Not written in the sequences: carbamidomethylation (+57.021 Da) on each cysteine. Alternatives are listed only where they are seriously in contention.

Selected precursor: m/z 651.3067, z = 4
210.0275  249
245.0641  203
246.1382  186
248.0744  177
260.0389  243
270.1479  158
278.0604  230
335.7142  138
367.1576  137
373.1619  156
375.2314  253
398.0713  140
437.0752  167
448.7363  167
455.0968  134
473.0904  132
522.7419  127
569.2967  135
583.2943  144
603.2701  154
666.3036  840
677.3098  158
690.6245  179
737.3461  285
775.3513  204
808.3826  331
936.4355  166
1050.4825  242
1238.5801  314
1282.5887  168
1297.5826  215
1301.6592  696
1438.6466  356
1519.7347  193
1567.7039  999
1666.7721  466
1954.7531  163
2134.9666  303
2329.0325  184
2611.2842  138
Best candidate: KEFERFPGDTGSSEVQAACMTVR
Assignment confidence: strong
Elemental formula: C109H172N32O38S2; Calculated mass: 2601.1952 Da; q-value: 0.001; Observed mass: 2601.198 Da; Order not fixed by the main ion series: K1-S13, C19-M20, V22-R23
Fragment matches: 375.23 (y3), 666.30 (y5), 737.35 (y6), 775.35 (b14-H2O(2+)), 808.38 (y7), 936.44 (y8), 1438.65 (b13), 1567.70 (b14), 1666.77 (b15), 2329.03 (b21)

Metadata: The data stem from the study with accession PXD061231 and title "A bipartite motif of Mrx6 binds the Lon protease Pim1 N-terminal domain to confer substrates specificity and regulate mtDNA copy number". The sample comes from Saccharomyces cerevisiae. Conditions of this sample: material: mitochondria. Protein cleavage by trypsin. The mass spectrometer used for acquisition was impact II. Note that fragments of known charge are reported as if singly charged.